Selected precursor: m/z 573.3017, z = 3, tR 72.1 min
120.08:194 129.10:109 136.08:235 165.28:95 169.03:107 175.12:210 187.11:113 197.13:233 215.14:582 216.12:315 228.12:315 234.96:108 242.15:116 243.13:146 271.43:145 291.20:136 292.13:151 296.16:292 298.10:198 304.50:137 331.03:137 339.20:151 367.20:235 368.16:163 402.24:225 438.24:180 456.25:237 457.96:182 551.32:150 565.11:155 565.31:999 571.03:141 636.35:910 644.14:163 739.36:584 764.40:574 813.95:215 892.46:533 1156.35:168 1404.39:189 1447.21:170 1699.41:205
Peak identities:
175.12 y1 +R
402.24 y3 +LN
565.31 y4 +Y
636.35 y5 +A
764.40 y6 +Q
892.46 y8 +GA
243.13 b2 +EI
456.25 b5 +AAA
296.16 b3-H2O
367.20 b4-H2O
438.24 b5-H2O
551.32 b6-H2O
215.14 a2
242.15 int. IQ
136.08 imm Y
Rank 1: EIAAAIQEGAQAYLNR
ID confidence: confident, 99%
Runners-up: -
Calculated mass: 1716.8795 Da | Mass error: +2.2 ppm | Intensity explained: 53% | Bond coverage: 8 of 15 | Organism: Candidatus Thiodictyon | Measured neutral mass: 1716.883 Da | Order not shown by the fragments: E1-I2, I6-E8, G9-A10, L14-N15

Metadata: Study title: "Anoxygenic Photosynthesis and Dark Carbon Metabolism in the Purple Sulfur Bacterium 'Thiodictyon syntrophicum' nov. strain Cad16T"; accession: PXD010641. organism=Candidatus Thiodictyon syntrophicum str. Cad16. Recorded for this sample: strain: Cad16T; genome: GCA_002813775.1; material: cells from in situ dialysis bag culture; medium: autotrophic Pfennig's medium II; setting: Lake Cadagno chemocline, in situ. The protease here was trypsin. These are HCD spectra acquired on Q Exactive.